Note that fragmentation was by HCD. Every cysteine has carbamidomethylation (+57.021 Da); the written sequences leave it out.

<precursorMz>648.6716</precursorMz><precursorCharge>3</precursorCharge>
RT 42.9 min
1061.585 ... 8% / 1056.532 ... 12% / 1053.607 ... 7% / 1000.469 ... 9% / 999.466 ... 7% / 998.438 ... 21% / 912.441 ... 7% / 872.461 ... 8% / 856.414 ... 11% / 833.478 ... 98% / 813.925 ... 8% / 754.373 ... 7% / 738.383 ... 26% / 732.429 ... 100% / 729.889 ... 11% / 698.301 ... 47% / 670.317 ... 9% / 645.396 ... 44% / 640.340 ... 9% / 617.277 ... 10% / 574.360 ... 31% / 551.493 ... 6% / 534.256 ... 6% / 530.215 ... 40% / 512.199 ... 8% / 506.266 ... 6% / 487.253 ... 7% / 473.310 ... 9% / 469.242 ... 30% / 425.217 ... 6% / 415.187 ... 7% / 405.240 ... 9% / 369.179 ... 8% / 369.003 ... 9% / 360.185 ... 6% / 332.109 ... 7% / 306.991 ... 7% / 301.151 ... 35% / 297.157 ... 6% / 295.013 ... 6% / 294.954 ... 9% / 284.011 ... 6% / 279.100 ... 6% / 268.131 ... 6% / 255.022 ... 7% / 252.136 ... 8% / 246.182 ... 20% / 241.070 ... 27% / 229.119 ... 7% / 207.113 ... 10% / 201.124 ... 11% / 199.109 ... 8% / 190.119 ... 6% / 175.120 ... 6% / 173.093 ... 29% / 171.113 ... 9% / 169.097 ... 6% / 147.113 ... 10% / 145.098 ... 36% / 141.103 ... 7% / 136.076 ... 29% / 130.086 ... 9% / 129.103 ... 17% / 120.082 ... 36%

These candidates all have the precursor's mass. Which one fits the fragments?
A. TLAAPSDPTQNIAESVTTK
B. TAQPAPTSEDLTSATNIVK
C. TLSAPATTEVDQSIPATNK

The answer is B.

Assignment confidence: high
Ion assignments: 129.103 y1-H2O | 130.086 y1-NH3 | 141.103 PA-CO internal | 145.098 a2 | 147.113 y1 | 169.097 PA internal | 171.113 PT-CO internal | 173.093 b2 | 199.109 PT internal | 201.124 DL-CO internal | 229.119 DL internal | 246.182 y2 | 297.157 AQP internal | 301.151 b3 | 332.109 SED internal | 415.187 PTSE internal | 469.242 b5 | 473.310 y4 | 574.360 y5 | 645.396 y6 | 732.429 y7 | 738.383 y14^2 | 754.373 b8 | 813.925 y16-NH3^2 | 833.478 y8 | 998.438 b10 | 1061.585 y10